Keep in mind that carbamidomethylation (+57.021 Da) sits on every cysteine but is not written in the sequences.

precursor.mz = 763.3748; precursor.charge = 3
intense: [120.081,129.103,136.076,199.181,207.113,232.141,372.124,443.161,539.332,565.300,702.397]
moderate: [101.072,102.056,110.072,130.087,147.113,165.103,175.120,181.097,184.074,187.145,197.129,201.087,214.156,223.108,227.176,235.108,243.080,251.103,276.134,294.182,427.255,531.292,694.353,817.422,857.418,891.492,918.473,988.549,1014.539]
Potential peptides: {"QIPTILSYVDGDEYYGQQAK": 0.60}
Neutral mass: 2287.103 Da
Assignments:
101.072 → a1
102.056 → Imm-E
129.103 → y1-18
130.087 → y1-17
136.076 → Imm-Y
147.113 → y1
214.156 → a2
531.292 → y5
694.353 → y6
857.418 → y7

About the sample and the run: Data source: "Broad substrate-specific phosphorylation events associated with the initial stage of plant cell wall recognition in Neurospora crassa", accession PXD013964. The sample originates from Neurospora crassa. Sample conditions: strain: FGSC 2489; genotype: wild type; medium: Vogel's salts, pre-grown on 2% sucrose; treatment: cellobiose; dose: 0.5%; time: 2 minute. The protein sample was treated with trypsin for digestion. Instrument | Q Exactive.